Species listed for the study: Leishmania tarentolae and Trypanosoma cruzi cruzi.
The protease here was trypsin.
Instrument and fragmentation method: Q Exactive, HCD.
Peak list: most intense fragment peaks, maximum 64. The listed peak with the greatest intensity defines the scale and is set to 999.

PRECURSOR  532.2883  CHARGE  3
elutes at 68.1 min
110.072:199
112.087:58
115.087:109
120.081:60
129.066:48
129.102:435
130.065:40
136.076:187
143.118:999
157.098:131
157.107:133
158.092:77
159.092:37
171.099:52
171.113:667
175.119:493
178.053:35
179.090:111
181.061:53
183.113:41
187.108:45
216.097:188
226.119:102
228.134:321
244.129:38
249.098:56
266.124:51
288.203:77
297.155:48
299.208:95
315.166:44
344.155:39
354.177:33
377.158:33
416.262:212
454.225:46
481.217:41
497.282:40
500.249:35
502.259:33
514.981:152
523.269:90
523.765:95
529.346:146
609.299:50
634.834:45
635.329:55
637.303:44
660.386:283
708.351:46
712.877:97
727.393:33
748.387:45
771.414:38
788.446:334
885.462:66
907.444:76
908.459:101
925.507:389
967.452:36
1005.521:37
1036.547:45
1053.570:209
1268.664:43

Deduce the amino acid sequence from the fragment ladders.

At charge 3+, a precursor m/z of 532.2883 gives a neutral mass of 1593.843 Da.

y series, read from the C-terminus, beginning at water plus a proton (19.018):
y1 175.119: +156.101 = R
y2 288.203: +113.084 = L/I
y3 416.262: +128.059 = Q
y4 529.346: +113.084 = L/I
y5 660.386: +131.040 = M
y6 788.446: +128.060 = Q
y7 925.507: +137.061 = H
y8 1053.570: +128.063 = Q
y10 1268.664: +215.094 = a gap, perhaps N + T, or Q + S
From the last y ion up to MH+: 326.19 = an unassigned stretch

b ions: N-terminus first, starting mass one proton (1.007):
b2 171.113: +170.106 = a gap, perhaps A + V, or G + L/I
b3 228.134: +57.021 = G

Joining the ladders at b 228.134 and y 1268.664: 99.06 = V

From these steps alone: (170.106 Da)GV(215.094 Da)QHQMLQLR. Read L as L or I.

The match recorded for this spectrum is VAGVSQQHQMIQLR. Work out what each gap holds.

VA accounts for the 170.106 gap (calc. 170.106).
SQ accounts for the 215.094 gap (calc. 215.091).
Peptide mass: 1593.841 Da (calculated).

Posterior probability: 99%
Assignments: 110.072 [imm(H)], 112.087 [imm(R-NH3)], 129.066 [internal AG], 129.102 [internal GV-CO], 143.118 [a_2], 157.098 [internal GV], 157.107 [y_1-H2O], 158.092 [y_1-NH3], 171.113 [b_2], 175.119 [y_1], 187.108 [internal VS], 216.097 [internal SQ], 226.119 [internal GVS-H2O], 228.134 [b_3], 244.129 [internal GVS], 266.124 [internal QH], 288.203 [y_2], 297.155 [internal VSQ-H2O], 315.166 [internal VSQ], 344.155 [internal SQQ], 416.262 [y_3], 481.217 [internal SQQH], 529.346 [y_4], 634.834 [y_10²⁺], 660.386 [y_5], 712.877 [y_12²⁺], 748.387 [y_13²⁺], 771.414 [y_6-NH3], 788.446 [y_6], 925.507 [y_7], 1036.547 [y_8-NH3], 1053.570 [y_8], 1268.664 [y_10]